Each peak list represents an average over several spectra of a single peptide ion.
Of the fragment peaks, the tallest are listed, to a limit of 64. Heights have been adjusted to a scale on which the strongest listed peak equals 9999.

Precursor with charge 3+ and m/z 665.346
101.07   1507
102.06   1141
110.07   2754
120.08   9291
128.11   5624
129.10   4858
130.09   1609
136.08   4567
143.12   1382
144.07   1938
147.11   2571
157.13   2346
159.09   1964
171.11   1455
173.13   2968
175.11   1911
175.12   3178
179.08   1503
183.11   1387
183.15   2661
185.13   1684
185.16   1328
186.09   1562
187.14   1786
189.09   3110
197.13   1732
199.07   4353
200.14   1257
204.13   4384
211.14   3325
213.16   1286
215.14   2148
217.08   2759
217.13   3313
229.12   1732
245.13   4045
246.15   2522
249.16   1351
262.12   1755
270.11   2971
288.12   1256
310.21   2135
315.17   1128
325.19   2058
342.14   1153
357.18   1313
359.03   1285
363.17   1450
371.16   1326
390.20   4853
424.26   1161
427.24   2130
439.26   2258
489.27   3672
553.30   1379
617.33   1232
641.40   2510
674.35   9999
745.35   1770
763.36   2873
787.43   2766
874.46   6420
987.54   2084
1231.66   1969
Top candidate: DTATFNLPFISLGQVGEGK (very strong)
Modified residues: none | Formula: C90H140N22O29 | Theoretical neutral mass: 1993.0157 Da | Bonds covered: 12 of 18 | Taxon: Escherichia coli
Ions assigned:
ion	m/z
immonium Q	101.07
immonium E	102.06
immonium F	120.08
y(1)-H2O	129.10
y(1)-NH3	130.09
int(LG-CO)	143.12
y(1)	147.11
int(LG)	171.11
int(LP-CO)	183.15
int(GQ)	186.09
a(2)	189.09
b(2)-H2O	199.07
y(2)	204.13
int(LP)	211.14
b(2)	217.08
int(PF-CO)	217.13
int(PF)	245.13
int(FN)	262.12
b(3)-H2O	270.11
b(3)	288.12
y(3)-H2O	315.17
int(NLP)	325.19
int(TFN)	363.17
b(4)-H2O	371.16
y(4)	390.20
y(5)	489.27
y(6)	617.33
y(7)	674.35
b(7)-H2O	745.35
b(7)	763.36
y(8)	787.43
y(9)	874.46
y(10)	987.54
y(12)	1231.66

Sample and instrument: The sample originates from Escherichia coli. Precursor fragmentation: HCD.